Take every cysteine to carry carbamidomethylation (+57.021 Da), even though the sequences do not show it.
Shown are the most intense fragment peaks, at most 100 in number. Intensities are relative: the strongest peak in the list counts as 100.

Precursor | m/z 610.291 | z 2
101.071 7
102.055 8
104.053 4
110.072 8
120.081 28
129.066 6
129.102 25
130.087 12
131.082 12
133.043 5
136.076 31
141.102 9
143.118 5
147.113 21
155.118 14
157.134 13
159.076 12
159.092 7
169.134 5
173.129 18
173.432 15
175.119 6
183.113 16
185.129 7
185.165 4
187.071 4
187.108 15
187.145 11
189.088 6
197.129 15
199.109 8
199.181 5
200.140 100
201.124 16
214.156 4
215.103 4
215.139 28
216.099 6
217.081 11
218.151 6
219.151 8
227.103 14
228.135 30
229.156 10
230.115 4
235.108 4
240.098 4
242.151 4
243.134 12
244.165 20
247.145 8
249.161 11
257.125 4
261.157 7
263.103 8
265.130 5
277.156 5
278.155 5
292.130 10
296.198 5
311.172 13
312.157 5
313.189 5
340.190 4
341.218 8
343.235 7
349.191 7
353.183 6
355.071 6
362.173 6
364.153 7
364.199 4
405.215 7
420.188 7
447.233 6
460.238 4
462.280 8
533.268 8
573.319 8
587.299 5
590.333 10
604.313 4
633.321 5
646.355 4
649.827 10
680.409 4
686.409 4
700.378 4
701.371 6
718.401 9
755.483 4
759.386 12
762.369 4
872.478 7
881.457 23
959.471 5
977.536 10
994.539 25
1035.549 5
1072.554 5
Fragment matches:
147.113 y1+ +K
261.157 y2+ +N
447.233 y3+ +W
633.321 y4+ +W
762.369 y5+ +E
159.076 b2+ +SA
216.099 b3+ +G
129.102 y1-H2O+
130.087 y1-NH3+
131.082 a2+
102.055 immonium E
159.092 immonium W
Rank 1: SAGEIEWWNK (probable)
PTMs: none
Formula: C56H78N14O17
Theoretical neutral mass: 1218.5669 Da
Matched intensity: 13%
Bonds covered: 7 of 9
Observed mass: 1218.567 Da
Order not fixed by the main ion series: S1-A2, E4-I5

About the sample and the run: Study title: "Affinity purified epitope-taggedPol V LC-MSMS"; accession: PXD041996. The sample was sourced from Arabidopsis thaliana. Conditions of this sample: strain: T87 cell line; material: cultured cells; genotype: stably expressing 3xFLAG-10xHis-NRPE1 and GFP; extract: anti-FLAG affinity purified Pol V complex; medium: JPL3 medium. Enzymatic digestion was performed using trypsin. Instrument: Q Exactive, HCD.